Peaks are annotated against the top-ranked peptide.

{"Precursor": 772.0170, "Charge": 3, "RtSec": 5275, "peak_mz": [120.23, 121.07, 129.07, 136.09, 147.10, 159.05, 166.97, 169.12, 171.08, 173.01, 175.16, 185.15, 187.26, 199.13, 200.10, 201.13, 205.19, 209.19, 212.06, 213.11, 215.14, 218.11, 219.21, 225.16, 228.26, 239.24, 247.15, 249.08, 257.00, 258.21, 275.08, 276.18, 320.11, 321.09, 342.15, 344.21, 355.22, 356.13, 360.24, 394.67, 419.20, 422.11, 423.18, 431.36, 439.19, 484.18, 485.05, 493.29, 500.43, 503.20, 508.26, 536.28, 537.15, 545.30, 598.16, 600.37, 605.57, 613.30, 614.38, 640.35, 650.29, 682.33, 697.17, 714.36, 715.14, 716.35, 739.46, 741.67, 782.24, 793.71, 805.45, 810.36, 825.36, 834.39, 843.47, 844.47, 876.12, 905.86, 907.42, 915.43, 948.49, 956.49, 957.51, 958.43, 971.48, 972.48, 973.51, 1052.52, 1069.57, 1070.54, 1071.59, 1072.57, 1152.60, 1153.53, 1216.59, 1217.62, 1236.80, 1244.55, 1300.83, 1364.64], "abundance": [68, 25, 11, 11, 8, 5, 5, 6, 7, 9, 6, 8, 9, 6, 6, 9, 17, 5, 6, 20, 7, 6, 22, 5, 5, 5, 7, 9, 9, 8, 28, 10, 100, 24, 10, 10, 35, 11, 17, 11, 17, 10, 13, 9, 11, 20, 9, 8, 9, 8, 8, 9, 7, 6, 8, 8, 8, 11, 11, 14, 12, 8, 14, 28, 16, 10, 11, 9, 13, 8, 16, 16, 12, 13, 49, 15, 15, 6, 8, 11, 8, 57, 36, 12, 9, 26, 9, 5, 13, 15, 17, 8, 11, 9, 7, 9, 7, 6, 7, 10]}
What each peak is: 120.23 [immonium F]; 129.07 [y1-H2O]; 147.10 [y1]; 173.01 [b2]; 201.13 [y2-NH3]; 218.11 [y2]; 320.11 [b3]; 355.22 [y3]; 356.13 [y3 iso1]; 419.20 [b4]; 484.18 [y4]; 613.30 [y5]; 682.33 [y11²⁺]; 714.36 [y6]; 805.45 [b8-H2O]; 825.36 [y7-H2O]; 843.47 [y7]; 844.47 [y7 iso1]; 948.49 [y17²⁺]; 956.49 [y8]; 957.51 [y8 iso1]; 971.48 [b18-H2O²⁺]; 1052.52 [y9-NH3]; 1069.57 [y9]; 1071.59 [y19²⁺]; 1216.59 [y10]
ID: DGFVFGEAGAM[Oxidation]M[Oxidation]IIETEEHAK (prob. 0.99)
PTMs: oxidation on M11 and oxidation on M12; Molecular formula: C100H152N24O35S2; Share of listed intensity explained: 43%; Bonds covered: 14 of 20; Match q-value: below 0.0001; From protein: 3-oxoacyl-(Acyl-carrier-protein) synthase 1 KasA (kasA, I7FPP0); Position in protein: 235-255; Species: Mycolicibacterium smegmatis; Neutral mass: 2313.029 Da

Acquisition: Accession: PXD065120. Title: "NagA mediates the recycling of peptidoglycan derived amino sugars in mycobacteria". The sample comes from Mycolicibacterium smegmatis. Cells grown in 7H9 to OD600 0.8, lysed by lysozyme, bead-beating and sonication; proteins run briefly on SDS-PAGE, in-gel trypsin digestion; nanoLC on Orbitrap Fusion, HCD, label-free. Protease: trypsin. Spectra were acquired on Orbitrap Fusion. Fragment masses are of low resolution, good to about 0.5 m/z.